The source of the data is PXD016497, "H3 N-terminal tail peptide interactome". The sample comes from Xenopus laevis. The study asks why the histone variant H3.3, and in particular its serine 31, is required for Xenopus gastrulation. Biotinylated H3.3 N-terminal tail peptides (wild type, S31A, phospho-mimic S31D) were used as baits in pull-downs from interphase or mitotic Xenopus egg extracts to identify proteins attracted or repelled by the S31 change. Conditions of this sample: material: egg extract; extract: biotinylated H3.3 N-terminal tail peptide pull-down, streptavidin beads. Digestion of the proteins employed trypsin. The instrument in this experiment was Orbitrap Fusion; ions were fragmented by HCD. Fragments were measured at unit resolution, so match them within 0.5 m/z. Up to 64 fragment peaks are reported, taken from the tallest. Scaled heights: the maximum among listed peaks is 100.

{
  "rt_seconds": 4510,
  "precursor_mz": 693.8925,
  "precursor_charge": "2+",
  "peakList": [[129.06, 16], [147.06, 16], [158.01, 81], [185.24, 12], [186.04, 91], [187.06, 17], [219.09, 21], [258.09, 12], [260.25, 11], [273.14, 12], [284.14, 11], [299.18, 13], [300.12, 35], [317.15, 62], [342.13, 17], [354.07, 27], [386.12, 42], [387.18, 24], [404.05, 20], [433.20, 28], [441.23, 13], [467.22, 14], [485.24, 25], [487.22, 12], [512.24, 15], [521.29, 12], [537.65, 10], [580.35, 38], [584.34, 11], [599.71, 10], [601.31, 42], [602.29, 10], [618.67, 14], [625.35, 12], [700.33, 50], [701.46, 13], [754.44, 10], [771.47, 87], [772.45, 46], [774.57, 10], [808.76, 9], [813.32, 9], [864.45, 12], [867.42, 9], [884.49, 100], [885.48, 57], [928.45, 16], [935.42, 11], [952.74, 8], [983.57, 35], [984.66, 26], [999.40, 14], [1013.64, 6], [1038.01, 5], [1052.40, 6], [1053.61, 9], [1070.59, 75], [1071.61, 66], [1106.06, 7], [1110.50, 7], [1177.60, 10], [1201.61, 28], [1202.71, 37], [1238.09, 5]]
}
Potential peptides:
* NAMSVLAVNNLLK [0.99]
Chemical formula: C60H107N17O18S | Precursor mass error: +0.3 ppm | Cleavages seen: 10 of 12 | Observed mass: 1385.770 Da
Assigned peaks: 147.06 is y1 +K | 260.25 is y2 +L | 487.22 is y4 +NL | 601.31 is y5 +N | 700.33 is y6 +V | 771.47 is y7 +A | 884.49 is y8 +L | 983.57 is y9 +V | 1070.59 is y10 +S | 1201.61 is y11 +M | 186.04 is b2 +NA | 317.15 is b3 +M | 404.05 is b4 +S | 129.06 is y1-H2O | 584.34 is y5-NH3 | 1053.61 is y10-NH3 | 299.18 is b3-H2O | 300.12 is b3-NH3 | 485.24 is b5-H2O | 1110.50 is b11-NH3 | 158.01 is a2 | 386.12 is b4-H2O or y7++ | 602.29 is y5 iso1 | 701.46 is y6 iso1 | 772.45 is y7 iso1 | 885.48 is y8 iso1 | 984.66 is y9 iso1